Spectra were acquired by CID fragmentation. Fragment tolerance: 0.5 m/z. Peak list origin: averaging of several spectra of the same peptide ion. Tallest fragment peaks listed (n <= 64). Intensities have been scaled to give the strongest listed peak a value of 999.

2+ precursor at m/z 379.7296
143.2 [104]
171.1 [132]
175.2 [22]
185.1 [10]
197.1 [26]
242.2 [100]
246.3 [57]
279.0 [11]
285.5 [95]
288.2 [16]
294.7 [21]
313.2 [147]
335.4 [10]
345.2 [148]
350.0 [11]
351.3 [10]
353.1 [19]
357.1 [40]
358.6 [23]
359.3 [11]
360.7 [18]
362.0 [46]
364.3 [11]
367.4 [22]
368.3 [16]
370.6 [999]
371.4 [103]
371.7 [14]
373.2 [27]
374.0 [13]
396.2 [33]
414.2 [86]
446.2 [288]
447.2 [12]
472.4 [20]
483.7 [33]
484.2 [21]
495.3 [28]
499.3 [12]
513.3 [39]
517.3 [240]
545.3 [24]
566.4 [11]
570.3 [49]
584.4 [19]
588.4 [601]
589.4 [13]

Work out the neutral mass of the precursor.
757.445 Da, found by subtracting 1.00728 from the m/z and multiplying the difference by 2.

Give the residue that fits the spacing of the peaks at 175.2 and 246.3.
The gap amounts to 71.1; the matching residue is alanine (A) at residue mass 71.0.

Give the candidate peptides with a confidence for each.
GLAATVAR (confidence 0.99)

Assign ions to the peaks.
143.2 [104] a2
171.1 [132] b2
175.2 [22] y1
185.1 [10] n/a
197.1 [26] n/a
242.2 [100] b3
246.3 [57] y2
279.0 [11] n/a
285.5 [95] n/a
288.2 [16] n/a
294.7 [21] y6 2+
313.2 [147] b4
335.4 [10] n/a
345.2 [148] y3
350.0 [11] n/a
351.3 [10] n/a
353.1 [19] n/a
357.1 [40] n/a
358.6 [23] n/a
359.3 [11] n/a
360.7 [18] n/a
362.0 [46] n/a
364.3 [11] n/a
367.4 [22] n/a
368.3 [16] n/a
370.6 [999] parent-H2O 2+
371.4 [103] n/a
371.7 [14] n/a
373.2 [27] n/a
374.0 [13] n/a
396.2 [33] b5-H2O
414.2 [86] b5
446.2 [288] y4
447.2 [12] y4 iso1
472.4 [20] n/a
483.7 [33] n/a
484.2 [21] n/a
495.3 [28] b6-H2O
499.3 [12] n/a
513.3 [39] b6
517.3 [240] y5
545.3 [24] n/a
566.4 [11] n/a
570.3 [49] y6-H2O
584.4 [19] n/a
588.4 [601] y6
589.4 [13] y6 iso1

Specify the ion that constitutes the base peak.
m/z 370.6 is assigned as parent-H2O 2+, that is, the whole peptide after loss of water.

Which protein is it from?
Uncharacterized mitochondrial carrier C19G12.05 (SPAC19G12.05, O13844), residues 165 to 172.